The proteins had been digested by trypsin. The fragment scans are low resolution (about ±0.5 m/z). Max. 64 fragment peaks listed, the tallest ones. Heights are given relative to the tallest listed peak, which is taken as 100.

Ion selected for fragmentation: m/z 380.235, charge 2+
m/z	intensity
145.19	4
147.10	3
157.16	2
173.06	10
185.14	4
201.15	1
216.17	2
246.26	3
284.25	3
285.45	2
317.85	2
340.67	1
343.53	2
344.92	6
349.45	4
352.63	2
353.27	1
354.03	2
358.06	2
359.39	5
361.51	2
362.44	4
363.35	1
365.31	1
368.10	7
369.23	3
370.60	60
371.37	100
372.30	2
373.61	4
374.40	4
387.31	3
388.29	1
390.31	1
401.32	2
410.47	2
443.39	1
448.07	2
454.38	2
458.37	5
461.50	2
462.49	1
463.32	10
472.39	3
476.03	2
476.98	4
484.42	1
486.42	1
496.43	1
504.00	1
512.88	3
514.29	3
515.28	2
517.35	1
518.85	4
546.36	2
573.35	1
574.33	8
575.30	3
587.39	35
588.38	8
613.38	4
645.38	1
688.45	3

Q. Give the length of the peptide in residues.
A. Number of residues: 7.

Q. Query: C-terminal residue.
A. K (lysine).

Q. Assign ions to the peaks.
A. 145.19 [a2], 147.10 [y1], 173.06 [b2], 246.26 [y2], 359.39 [y3], 371.37 [parent-H2O^2+], 458.37 [y4], 514.29 [b5], 515.28 [b5 13C], 587.39 [y5], 588.38 [y5 13C], 613.38 [b6], 688.45 [y6]

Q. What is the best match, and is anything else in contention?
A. ATEVLVK
Probability correct: 99%